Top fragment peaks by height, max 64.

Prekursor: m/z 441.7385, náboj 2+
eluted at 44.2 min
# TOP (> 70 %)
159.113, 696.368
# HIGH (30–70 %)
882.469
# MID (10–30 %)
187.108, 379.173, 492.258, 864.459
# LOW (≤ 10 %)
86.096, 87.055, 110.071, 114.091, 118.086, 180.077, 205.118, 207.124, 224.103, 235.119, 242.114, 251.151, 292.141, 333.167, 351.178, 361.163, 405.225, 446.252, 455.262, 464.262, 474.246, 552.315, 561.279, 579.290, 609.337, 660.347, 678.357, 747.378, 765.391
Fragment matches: 86.096 = imm(L/I), 110.071 = imm(H), 118.086 = y1, 159.113 = a2, 187.108 = b2, 205.118 = y2, 207.124 = internal-PH-CO, 224.103 = internal-SGP-H2O, 235.119 = internal-PH, 242.114 = internal-SGP, 251.151 = internal-HL, 292.141 = internal-GPH, 379.173 = internal-SGPH, 405.225 = internal-GPHL, 455.262 = y4, 552.315 = y5, 609.337 = y6, 660.347 = b7-H2O, 678.357 = b7, 696.368 = y7, 747.378 = b8-H2O, 765.391 = b8, 882.469 = parent
Assignment: SVSGPHLSV [0.99]
Formula: C38H63N11O13; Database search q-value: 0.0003; From protein: Membrane protein MLC1 (MLC1, Q15049); Protein positions: 222-230; Taxon: Homo sapiens; Observed mass: 881.462 Da; Residues whose order the peaks leave open: S1-V2, H6-L7

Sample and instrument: Source organism: Homo sapiens. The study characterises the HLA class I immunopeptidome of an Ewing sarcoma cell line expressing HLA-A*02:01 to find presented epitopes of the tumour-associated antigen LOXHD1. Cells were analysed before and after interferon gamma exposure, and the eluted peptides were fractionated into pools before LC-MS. The sample: run type: fraction series; strain: SK-N-MC expressing HLA-A*02:01; material: cells; health: Ewing sarcoma; treatment: untreated; extract: HLA class I peptides (bb7.2 immunoprecipitation); fraction: 6. Digestion protocol: none (no protease). The mass spectrometer was Orbitrap Fusion.